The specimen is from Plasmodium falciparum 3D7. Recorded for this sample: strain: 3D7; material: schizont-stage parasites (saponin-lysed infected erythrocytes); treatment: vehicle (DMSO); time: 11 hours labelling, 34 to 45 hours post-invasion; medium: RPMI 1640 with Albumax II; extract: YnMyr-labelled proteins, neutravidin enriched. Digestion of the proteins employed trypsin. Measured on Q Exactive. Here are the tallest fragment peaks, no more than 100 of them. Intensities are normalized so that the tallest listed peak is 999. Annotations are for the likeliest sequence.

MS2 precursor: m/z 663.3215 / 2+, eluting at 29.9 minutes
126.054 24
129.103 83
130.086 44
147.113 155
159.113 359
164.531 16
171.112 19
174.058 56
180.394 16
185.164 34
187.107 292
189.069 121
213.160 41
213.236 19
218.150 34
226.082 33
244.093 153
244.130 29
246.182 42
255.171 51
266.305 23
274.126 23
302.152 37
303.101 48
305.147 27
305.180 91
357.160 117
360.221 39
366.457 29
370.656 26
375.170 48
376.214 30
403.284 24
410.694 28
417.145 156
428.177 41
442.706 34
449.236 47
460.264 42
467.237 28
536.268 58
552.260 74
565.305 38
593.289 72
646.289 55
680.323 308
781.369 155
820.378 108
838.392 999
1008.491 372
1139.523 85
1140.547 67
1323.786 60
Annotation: y1 147.113 | y2 218.150 | y3 305.180 | y5 449.236 | y6 536.268 | y7 593.289 | y8 680.323 | y9 781.369 | y10 838.392 | y12 1008.491 | b2 187.107 | b4 375.170 | y1-H2O 129.103 | y1-NH3 130.086 | y10-H2O 820.378 | y10-H2O++ 410.694 | y11-H2O++ 467.237 | b4-H2O 357.160 | a2 159.113 | internal-GL 171.112 | internal-MG 189.069 | internal-MGL 302.152
What it could be:
- SVMGLGTSGSGSSAK 0.99
Mods: none
Error: -0.6 ppm
Cleavages seen: 12 of 14
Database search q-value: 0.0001
From protein: Mitochondrial phosphate carrier protein (PF3D7_1202200, Q8I623)
Taxon: Plasmodium falciparum